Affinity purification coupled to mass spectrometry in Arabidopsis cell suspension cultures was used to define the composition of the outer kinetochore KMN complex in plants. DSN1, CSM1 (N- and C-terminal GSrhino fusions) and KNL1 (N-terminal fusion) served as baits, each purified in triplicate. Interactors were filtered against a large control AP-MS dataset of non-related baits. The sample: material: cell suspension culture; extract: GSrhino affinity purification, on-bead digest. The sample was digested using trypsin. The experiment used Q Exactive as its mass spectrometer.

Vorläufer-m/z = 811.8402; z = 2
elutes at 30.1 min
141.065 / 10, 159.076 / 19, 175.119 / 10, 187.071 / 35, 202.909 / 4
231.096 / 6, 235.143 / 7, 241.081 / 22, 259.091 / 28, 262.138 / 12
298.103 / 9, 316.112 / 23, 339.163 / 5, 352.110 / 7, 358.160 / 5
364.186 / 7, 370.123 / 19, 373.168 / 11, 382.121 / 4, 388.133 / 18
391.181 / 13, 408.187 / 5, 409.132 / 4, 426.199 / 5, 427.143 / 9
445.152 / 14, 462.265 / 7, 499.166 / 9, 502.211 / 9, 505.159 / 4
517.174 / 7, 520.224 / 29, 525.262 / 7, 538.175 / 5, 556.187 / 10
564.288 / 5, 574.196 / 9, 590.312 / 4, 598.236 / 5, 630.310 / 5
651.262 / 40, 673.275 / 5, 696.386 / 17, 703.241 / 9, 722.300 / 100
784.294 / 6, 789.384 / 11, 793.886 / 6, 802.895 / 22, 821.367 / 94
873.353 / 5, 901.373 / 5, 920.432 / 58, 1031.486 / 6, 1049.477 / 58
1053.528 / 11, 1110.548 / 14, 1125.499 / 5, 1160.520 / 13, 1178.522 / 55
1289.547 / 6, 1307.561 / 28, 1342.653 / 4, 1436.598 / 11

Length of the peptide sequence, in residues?
14 amino acid residues.

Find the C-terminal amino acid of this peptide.
Lysine (K).

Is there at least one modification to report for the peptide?
No modifications to list.

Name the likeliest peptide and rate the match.
GEEEEEVVAMEEDK (secure)

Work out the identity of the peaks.
159.076: a2
187.071: b2
231.096: internal-EE-CO
241.081: internal-EE-H2O
259.091: internal-EE
262.138: y2
298.103: b3-H2O
316.112: b3
358.160: internal-EEV
370.123: internal-EEE-H2O
373.168: y3-H2O
388.133: internal-EEE
391.181: y3
427.143: b4-H2O
445.152: b4
502.211: y4-H2O
505.159: internal-MEED
517.174: internal-EEEE
520.224: y4
556.187: b5-H2O
574.196: b5
651.262: y5
703.241: b6
722.300: y6
784.294: b7-H2O
821.367: y7
901.373: b8
920.432: y8
1049.477: y9
1160.520: y10-H2O
1178.522: y10
1289.547: y11-H2O
1307.561: y11
1436.598: y12

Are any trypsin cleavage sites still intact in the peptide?
None present.

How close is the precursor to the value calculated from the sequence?
We calculate m/z 811.8405, so the error is -0.4 ppm.

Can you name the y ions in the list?
y2, y3, y4, y5, y6, y7, y8, y9, y10, y11 and y12.